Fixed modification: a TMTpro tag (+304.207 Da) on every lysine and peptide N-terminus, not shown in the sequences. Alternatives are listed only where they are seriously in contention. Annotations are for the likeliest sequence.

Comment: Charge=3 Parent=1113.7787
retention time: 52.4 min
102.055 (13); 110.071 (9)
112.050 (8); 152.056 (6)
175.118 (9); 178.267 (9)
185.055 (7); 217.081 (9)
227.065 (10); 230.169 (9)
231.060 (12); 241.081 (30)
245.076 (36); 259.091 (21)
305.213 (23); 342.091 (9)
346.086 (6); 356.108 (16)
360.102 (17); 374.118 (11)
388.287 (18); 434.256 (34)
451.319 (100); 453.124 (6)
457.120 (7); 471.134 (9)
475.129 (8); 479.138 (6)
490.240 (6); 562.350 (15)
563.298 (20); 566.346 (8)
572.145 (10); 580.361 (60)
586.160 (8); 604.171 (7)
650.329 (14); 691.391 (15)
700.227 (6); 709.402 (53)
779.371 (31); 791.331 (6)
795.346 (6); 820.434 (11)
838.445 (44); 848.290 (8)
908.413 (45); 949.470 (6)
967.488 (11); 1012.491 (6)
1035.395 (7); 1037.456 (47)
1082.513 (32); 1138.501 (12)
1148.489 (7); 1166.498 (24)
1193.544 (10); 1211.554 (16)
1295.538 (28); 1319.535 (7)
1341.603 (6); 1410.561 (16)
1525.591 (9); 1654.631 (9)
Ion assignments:
451.319 y1
580.361 y2
709.402 y3
838.445 y4
967.488 y5
1082.513 y6
1211.554 y7
434.256 b1
563.298 b2
650.329 b3
779.371 b4
908.413 b5
1037.456 b6
1166.498 b7
1295.538 b8
1410.561 b9
1525.591 b10
1654.631 b11
562.350 y2-H2O
691.391 y3-H2O
820.434 y4-H2O
949.470 y5-H2O
1193.544 y7-H2O
1148.489 b7-H2O
1138.501 a7
217.081 internal ES
227.065 internal ED-H2O
231.060 internal DD
241.081 internal EE-H2O
245.076 internal ED
259.091 internal EE
342.091 internal EDD-H2O
346.086 internal DDD
356.108 internal EED-H2O
360.102 internal EDD
374.118 internal EED
475.129 internal DDED
102.055 imm(E)
305.213 cleaved tag
Peptide: EESEEEEEDDEDDDEEDEEEEK, probability 99%
Calculated monoisotopic mass: 3338.3098 Da
Error: +1.3 ppm
Share of listed intensity explained: 82%
Bond coverage: 18 of 21
Precursor neutral mass: 3338.314 Da
Stretches of unproven order: D12-E15

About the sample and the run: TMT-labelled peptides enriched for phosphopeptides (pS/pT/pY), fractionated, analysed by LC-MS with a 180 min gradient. Conditions of this sample: fraction: 1. Enzyme used for proteolysis: trypsin. For these spectra the fragmentation method was HCD.